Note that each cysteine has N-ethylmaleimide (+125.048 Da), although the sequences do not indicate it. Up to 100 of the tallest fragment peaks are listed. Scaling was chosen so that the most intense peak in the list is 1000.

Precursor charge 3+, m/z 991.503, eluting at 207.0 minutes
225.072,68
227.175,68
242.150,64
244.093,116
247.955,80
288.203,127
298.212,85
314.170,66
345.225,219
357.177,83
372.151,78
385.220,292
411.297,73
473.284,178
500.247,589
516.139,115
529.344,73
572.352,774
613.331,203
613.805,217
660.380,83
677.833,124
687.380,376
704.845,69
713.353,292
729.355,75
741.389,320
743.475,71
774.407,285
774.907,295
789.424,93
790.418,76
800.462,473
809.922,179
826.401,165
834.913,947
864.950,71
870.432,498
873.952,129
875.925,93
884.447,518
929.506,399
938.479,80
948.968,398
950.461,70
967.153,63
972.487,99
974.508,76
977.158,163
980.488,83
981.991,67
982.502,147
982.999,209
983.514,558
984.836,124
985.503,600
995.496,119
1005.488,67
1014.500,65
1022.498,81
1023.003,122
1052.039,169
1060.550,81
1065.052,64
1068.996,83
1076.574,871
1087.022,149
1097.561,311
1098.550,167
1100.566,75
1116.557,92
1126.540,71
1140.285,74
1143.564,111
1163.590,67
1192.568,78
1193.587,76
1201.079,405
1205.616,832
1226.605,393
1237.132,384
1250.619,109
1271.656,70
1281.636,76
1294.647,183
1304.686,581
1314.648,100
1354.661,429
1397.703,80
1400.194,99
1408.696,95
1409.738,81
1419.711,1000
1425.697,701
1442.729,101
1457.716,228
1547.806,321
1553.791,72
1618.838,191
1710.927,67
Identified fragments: int. LQ = 242.15, int. NE = 244.09, y2 = 288.20, y3 = 345.23, int. DLQ = 357.18, int. NEQ = 372.15, b3 = 385.22, y4 = 473.28, b4 = 500.25, y5 = 572.35, b5 = 613.33, b10 2+ = 613.81, b11 2+ = 677.83, y6 = 687.38, b12-NH3 2+ = 704.85, b12 2+ = 713.35, b6 = 741.39, y13 2+ = 774.41, y13 2+ 13C = 774.91, y7 = 800.46, y14 2+ = 809.92, b14-NH3 2+ = 826.40, b14 2+ = 834.91, y15-H2O 2+ = 864.95, b7 = 870.43, y15 2+ = 873.95, b15 2+ = 884.45, y8 = 929.51, y16 2+ = 938.48, b16 2+ = 948.97, b8 = 983.51, prec-H2O 3+ = 985.50, y17 2+ = 995.50, b17 2+ = 1022.50, b17 2+ 13C = 1023.00, y18 2+ = 1052.04, y9 = 1076.57, b18 2+ = 1087.02, b9 = 1097.56, y19 2+ = 1116.56, b19 2+ = 1143.56, b20-NH3 2+ = 1192.57, b20 2+ = 1201.08, y10 = 1205.62, b10 = 1226.61, y21 2+ = 1237.13, b21 2+ = 1250.62, y22 2+ = 1294.65, y11 = 1304.69, b22 2+ = 1314.65, b11 = 1354.66, a12 = 1397.70, y24-NH3 2+ = 1400.19, y24 2+ = 1408.70, y12 = 1419.71, b12 = 1425.70, y13 = 1547.81, b13 = 1553.79, y14 = 1618.84
Assignment: RLDDLQELNEQAKDVEFELDVQGLR
Certainty: 99%
Also possible: -
Modifications: none
Formula: C127H206N36O46
Calculated mass: 2971.4887 Da
Cleavages seen: 22 of 24
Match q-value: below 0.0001
From protein: Nuclear pore complex protein Nup214 (Nup214, Q9W1X4)

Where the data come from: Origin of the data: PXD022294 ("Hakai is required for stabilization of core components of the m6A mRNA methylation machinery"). The sample analysed here came from Drosophila melanogaster. Proteolysis: trypsin. Instrument = Q Exactive Plus; fragmentation = HCD.